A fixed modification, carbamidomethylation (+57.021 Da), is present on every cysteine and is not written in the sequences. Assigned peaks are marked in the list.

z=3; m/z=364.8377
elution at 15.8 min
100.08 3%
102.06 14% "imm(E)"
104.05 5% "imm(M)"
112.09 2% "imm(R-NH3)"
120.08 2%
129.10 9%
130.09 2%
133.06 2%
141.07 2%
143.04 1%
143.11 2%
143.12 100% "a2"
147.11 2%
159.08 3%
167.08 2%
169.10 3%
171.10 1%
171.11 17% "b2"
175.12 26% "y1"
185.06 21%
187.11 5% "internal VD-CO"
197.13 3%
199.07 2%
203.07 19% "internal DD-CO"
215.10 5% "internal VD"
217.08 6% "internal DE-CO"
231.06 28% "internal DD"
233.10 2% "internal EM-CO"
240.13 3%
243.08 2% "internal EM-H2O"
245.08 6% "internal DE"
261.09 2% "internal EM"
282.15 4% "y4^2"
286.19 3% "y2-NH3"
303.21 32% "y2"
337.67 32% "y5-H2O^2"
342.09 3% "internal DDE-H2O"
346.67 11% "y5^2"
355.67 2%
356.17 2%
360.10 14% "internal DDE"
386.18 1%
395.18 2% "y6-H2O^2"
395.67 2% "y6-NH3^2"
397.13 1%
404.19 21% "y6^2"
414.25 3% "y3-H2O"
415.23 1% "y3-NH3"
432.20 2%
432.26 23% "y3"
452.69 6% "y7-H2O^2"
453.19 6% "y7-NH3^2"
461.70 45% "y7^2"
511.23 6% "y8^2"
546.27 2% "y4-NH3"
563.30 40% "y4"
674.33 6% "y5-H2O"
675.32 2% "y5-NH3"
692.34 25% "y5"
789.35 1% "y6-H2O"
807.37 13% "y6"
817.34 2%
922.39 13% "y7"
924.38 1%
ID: AVDDEMEKR
ID confidence: very strong
Modified residues: none
Elemental formula: C43H73N13O18S
Intensity explained: 88%
Cleavages seen: 8 of 8
Measured neutral mass: 1091.491 Da

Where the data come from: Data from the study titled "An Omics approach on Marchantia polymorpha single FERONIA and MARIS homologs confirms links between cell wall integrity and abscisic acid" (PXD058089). The sample was taken from Marchantia polymorpha. Recorded for this sample: run type: fraction series; material: thallus with rhizoids; pooled conditions: Tak-1, Tak-2, Mpfer-1, Mpmri-1; extract: strong cation exchange fractionation; fraction: SCX fraction 5. Digestion enzyme: trypsin. Note that the data were acquired on Q Exactive Plus with HCD fragmentation.